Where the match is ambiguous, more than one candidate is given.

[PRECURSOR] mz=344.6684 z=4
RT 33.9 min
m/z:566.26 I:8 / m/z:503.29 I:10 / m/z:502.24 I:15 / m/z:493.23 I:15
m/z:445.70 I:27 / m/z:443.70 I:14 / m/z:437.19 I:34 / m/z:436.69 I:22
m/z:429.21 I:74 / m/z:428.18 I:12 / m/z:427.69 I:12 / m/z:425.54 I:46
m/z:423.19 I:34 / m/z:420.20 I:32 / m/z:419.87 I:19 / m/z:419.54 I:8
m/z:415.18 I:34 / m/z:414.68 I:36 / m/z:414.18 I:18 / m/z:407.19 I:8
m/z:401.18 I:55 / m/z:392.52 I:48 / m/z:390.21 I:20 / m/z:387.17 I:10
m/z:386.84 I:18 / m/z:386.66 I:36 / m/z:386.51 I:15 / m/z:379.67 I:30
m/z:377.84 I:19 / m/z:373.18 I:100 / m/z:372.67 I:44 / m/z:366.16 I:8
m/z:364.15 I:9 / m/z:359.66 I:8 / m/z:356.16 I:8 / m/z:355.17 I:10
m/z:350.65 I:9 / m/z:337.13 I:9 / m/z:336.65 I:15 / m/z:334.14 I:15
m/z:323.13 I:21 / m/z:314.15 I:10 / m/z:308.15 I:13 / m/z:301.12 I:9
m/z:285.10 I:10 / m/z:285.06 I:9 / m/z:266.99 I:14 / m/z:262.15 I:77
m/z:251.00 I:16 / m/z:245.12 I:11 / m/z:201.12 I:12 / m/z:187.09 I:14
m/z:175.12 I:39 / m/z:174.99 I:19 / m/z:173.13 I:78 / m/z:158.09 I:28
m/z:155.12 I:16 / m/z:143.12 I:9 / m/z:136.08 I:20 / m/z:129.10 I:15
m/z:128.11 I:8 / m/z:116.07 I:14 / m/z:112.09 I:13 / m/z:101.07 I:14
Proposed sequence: TVATYLGEIQSR, carrying a calcium ion in place of two protons (+37.947 Da) at an undetermined site, 90%
Neutral mass: 1374.644 Da
What each peak is: 101.07 (imm. Q), 112.09 (imm. R-NH3), 136.08 (imm. Y), 158.09 (y1-NH3), 173.13 (a2), 175.12 (y1), 187.09 (y3-NH3^2+), 201.12 (b2), 245.12 (y2-NH3), 262.15 (y2), 364.15 (y6^2+), 373.18 (y3-NH3), 390.21 (y3), 502.24 (y8^2+), 503.29 (y4)

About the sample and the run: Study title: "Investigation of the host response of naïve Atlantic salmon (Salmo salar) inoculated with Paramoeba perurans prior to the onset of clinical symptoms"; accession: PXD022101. Sampled organism(s): Salmo salar. Sample conditions: material: blood serum. Proteolytic enzyme: trypsin. Instrument: Q Exactive, HCD.